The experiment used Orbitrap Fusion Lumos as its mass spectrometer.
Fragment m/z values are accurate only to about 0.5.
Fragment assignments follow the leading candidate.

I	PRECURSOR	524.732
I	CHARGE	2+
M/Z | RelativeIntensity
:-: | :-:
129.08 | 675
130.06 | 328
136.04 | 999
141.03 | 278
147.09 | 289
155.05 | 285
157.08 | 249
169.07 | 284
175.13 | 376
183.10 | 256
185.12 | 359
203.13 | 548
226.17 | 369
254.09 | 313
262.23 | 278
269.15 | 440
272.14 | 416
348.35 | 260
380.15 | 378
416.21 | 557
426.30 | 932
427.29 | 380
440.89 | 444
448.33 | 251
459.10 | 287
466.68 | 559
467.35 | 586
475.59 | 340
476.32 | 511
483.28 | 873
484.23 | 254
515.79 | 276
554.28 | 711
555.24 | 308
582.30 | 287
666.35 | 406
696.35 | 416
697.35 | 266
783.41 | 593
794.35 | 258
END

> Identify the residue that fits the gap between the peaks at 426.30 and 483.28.
gap=56.98; residue=glycine (G); residue mass=57.02

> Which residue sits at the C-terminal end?
Residue: arginine (R).

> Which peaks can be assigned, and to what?
y1 +R	175.13
y2 +P	272.14
y4 +PG	426.30
y5 +G	483.28
y6 +A	554.28
y1-H2O	157.08
b2-NH3	183.10
b3-H3PO4	269.15
precursor-H3PO4^2+	475.59
precursor-H2O^2+	515.79
y5 isotope	484.23
y6 isotope	555.24

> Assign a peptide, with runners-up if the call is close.
1. QAS[Phospho]QAGPGPR (99%)

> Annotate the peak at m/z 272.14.
The peak at m/z 272.14 belongs to y2, i.e. the last 2 residues (PR), charge 1+.